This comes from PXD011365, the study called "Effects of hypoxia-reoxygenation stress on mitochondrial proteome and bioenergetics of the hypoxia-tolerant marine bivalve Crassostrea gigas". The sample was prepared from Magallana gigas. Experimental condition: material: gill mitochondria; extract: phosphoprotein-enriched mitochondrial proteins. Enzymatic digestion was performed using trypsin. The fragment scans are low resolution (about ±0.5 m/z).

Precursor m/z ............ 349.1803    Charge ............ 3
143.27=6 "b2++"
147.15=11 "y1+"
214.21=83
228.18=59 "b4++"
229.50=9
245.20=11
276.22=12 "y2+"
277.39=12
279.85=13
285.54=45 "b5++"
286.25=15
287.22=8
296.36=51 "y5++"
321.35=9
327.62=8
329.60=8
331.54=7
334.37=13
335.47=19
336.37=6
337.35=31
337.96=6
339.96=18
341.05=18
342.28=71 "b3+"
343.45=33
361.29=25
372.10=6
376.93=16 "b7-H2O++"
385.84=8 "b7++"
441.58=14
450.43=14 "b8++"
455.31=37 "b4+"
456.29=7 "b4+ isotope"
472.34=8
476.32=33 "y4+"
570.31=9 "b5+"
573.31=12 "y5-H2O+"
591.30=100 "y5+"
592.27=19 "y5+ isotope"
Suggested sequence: RQGLDEAEK 99%
Formula: C42H72N14O17 | Calculated mass: 1044.5200 Da | Precursor error: -0.9 ppm | Intensity explained: 57% | Bond coverage: 6 of 8 | Protein match: Alpha-actinin, sarcomeric (CGI_10003110, K1RH58) | Protein's organism: Magallana gigas | Measured neutral mass: 1044.519 Da | Stretches of unproven order: R1-Q2, E6-A7